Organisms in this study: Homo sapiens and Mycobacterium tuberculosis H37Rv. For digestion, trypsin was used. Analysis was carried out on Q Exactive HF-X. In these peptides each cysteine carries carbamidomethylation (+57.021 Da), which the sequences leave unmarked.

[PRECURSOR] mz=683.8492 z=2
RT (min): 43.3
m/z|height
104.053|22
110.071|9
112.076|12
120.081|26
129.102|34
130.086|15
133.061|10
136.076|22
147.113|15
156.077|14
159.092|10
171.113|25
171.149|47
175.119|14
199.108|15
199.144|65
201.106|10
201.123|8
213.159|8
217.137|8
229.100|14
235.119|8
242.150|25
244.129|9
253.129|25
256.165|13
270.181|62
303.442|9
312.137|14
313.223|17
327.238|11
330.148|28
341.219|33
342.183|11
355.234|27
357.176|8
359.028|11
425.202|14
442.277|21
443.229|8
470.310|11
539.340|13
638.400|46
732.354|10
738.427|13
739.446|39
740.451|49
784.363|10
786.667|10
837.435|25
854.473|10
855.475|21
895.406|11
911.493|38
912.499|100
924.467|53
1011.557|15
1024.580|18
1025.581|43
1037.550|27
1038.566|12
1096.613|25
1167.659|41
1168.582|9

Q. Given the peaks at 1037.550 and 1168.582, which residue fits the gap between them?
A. The spacing comes out at 131.032. That corresponds to methionine (M), residue mass 131.040.

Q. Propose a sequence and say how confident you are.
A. TPMISPTTIYDK
Conf.: firm
Not ruled out: none

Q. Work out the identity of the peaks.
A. imm(M) (104.05) | y1-H2O (129.10) | y1-NH3 (130.09) | imm(Y) (136.08) | y1 (147.11) | a2 (171.11) | b2 (199.11) | y2-H2O (244.13) | b3-H2O (312.14) | b3 (330.15) | internal PMI (342.18) | y3 (425.20) | b4 (443.23) | y7 (837.44) | y8 (924.47) | y9 (1037.55) | y10 (1168.58)
Probably co-isolated: VVAALGDTPVPVAR, charge 2, m/z 682.90; its peaks: y1 (175.12) | b2 (199.14) | b3 (270.18) | b4 (341.22) | y4 (442.28) | y6 (638.40) | y7 (739.45) | y8 (854.47) | y9 (911.49) | y10 (1024.58)